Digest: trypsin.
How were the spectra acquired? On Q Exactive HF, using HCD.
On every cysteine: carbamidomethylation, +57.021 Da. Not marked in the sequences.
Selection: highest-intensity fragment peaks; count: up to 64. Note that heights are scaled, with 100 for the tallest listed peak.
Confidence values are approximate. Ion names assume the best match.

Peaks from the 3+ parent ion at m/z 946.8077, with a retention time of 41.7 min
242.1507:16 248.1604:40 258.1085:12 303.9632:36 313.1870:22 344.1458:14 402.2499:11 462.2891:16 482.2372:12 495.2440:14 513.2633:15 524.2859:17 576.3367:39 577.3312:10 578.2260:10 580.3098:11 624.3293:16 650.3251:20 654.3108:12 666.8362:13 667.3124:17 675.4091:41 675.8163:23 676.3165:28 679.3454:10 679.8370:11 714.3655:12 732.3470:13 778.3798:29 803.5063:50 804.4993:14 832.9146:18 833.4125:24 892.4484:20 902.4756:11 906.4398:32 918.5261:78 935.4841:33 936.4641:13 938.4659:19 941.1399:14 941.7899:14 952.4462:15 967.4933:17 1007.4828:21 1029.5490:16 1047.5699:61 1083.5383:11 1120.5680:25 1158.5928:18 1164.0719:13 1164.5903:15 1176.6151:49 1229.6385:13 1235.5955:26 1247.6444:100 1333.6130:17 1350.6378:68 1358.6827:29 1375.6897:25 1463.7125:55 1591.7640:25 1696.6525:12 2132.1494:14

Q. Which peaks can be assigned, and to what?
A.
| m/z | ion |
|---|---|
| 248.16 | y2 |
| 462.29 | y4 |
| 576.34 | y5 |
| 675.41 | y6 |
| 803.51 | y7 |
| 402.25 | y7^2 |
| 918.53 | y8 |
| 1047.57 | y9 |
| 524.29 | y9^2 |
| 1176.62 | y10 |
| 1247.64 | y11 |
| 624.33 | y11^2 |
| 1375.69 | y12 |
| 313.19 | b3 |
| 513.26 | b5 |
| 650.33 | b6 |
| 778.38 | b7 |
| 906.44 | b8 |
| 1007.48 | b9 |
| 1120.57 | b10 |
| 1235.60 | b11 |
| 1350.64 | b12 |
| 675.82 | b12^2 |
| 1463.71 | b13 |
| 732.35 | b13^2 |
| 1591.76 | b14 |
| 1029.55 | y9-18 |
| 1158.59 | y10-18 |
| 1229.64 | y11-18 |
| 1358.68 | y12-17 |
| 679.35 | y12-18^2 |
| 679.84 | y12-17^2 |
| 495.24 | b9-18^2 |
| 1333.61 | b12-17 |
| 667.31 | b12-17^2 |
| 952.45 | b17-17^2 |
| 941.14 | precursor-17^3 |
| 242.15 | int(LQ) |
| 258.11 | int(QE) |
| 344.15 | int(LDD) |
| 676.32 | b12^2 iso1 |

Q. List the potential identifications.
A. ALQEAHQQTLDDLQAEEDKVNTLTK
Confidence: almost certain